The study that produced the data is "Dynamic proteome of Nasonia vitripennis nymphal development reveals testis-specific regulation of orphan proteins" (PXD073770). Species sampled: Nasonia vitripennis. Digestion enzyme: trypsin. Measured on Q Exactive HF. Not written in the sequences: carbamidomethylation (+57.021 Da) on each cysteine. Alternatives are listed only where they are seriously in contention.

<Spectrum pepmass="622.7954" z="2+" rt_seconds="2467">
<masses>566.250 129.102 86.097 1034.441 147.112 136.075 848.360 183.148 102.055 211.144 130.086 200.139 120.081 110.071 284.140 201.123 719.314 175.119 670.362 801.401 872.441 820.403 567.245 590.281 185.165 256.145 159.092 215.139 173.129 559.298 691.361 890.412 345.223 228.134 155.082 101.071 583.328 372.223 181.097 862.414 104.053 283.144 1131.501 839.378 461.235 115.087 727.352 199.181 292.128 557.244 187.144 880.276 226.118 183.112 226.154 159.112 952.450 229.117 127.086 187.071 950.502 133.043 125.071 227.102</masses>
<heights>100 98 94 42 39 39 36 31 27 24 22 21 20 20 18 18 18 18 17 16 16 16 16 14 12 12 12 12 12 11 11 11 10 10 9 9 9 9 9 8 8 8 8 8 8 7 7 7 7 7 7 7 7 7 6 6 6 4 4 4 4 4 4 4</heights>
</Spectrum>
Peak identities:
* 147.112 = y1
* 461.235 = y4
* 590.281 = y5
* 719.314 = y6
* 848.360 = y7
* 1034.441 = y8
* 1131.501 = y9
* 566.250 = y9++
* 211.144 = b2
* 129.102 = y1-H2O
* 130.086 = y1-NH3
* 557.244 = y9-H2O++
* 183.148 = a2
* 187.071 = internal GE
* 256.145 = internal PW-CO
* 284.140 = internal PW
* 86.097 = imm. L/I
* 101.071 = imm. Q
* 102.055 = imm. E
* 159.092 = imm. W
Candidate: LPWEEEQGEK 0.99
Formula: C55H81N13O20
Calculated mass: 1243.5721 Da
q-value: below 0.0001
Protein's organism: Nasonia vitripennis
Residues the ladder does not order: Q7-E9